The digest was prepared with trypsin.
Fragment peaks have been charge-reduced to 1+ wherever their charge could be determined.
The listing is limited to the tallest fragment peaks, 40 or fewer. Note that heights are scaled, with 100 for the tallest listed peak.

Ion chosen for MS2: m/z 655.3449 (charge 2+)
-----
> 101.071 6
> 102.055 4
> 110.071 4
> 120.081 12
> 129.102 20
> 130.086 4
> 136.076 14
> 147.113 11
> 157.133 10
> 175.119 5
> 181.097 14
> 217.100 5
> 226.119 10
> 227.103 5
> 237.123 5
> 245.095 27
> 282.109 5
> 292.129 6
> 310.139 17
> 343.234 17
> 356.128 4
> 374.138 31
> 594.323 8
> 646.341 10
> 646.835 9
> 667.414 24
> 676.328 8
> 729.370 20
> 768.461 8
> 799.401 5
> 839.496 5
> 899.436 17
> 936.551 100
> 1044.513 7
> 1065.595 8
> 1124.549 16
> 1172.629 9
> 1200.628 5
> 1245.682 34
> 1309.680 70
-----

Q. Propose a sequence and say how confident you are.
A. M(ox)PEPATPNLPVK, 99%

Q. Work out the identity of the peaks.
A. 147.113 [y1]; 343.234 [y3]; 667.414 [y6]; 768.461 [y7]; 839.496 [y8]; 936.551 [y9]; 1065.595 [y10]; 245.095 [b2]; 374.138 [b3]; 129.102 [y1-H2O]; 130.086 [y1-NH3]; 181.097 [b2-CH4SO]; 310.139 [b3-CH4SO]; 356.128 [b3-H2O]; 676.328 [b7-CH4SO]; 217.100 [a2]; 646.341 [p-H2O++]; 646.835 [p-NH3++]; 1309.680 [p]; 227.103 [internal PE]; 594.323 [internal PATPNL]; 102.055 [imm. E]

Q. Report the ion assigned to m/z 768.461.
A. That peak, m/z 768.461, is y7: the last 7 residues (TPNLPVK), charge 1+.

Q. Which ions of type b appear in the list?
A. b2 and b3.

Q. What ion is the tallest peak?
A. That's y9 at m/z 936.551, in other words the last 9 residues (PATPNLPVK), charge 1+.